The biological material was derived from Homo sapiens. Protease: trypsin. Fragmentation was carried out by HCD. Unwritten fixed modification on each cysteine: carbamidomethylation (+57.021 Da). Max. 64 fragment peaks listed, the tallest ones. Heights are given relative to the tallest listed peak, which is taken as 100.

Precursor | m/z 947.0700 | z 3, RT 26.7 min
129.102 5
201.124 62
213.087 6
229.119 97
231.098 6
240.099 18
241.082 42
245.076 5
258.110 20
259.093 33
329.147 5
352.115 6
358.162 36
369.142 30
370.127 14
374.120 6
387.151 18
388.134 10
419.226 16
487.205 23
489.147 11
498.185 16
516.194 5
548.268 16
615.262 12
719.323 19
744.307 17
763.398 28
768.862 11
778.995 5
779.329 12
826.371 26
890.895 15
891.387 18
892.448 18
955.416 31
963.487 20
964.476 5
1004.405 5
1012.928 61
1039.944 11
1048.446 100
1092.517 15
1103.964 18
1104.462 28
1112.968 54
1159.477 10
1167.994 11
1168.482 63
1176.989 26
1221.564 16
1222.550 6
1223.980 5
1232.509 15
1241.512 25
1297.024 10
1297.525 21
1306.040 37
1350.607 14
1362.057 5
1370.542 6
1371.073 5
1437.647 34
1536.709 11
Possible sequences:
* VEEEQEADEEDVSEEEAESKEGTNK (confidence 0.99)
PTMs: none
Elemental formula: C112H175N29O57
Calculated mass: 2838.1687 Da
Error: +6.9 ppm
Cleavages seen: 18 of 24
Taxon: Homo sapiens
Neutral mass: 2838.188 Da
Peak labels:
mz,ion
129.102,y1-H2O+
201.124,a2+
229.119,b2+
231.098,EE-CO internal
240.099,EQ-H2O internal
241.082,EE-H2O internal
245.076,DE internal
258.110,EQ internal
259.093,EE internal
329.147,QEA internal
358.162,b3+
369.142,EEQ-H2O internal
370.127,EEE-H2O internal
374.120,DEE internal
387.151,EEQ internal
388.134,EEE internal
419.226,y4+
487.205,b4+
489.147,DEED internal
516.194,EEEQ internal
548.268,y5+
615.262,b5+
719.323,y13++
744.307,b6+
763.398,y7+
768.862,y14++
826.371,y15++
890.895,y16++
892.448,y8+
955.416,y17++
1004.405,y18-NH3++
1012.928,y18++
1048.446,y19++
1092.517,y10+
1103.964,y20-H2O++
1104.462,y20-NH3++
1112.968,y20++
1167.994,y21-H2O++
1168.482,y21-NH3++
1176.989,y21++
1221.564,y11+
1232.509,y22-H2O++
1241.512,y22++
1297.024,y23-H2O++
1297.525,y23-NH3++
1306.040,y23++
1350.607,y12+
1362.057,y24-NH3++
1437.647,y13+
1536.709,y14+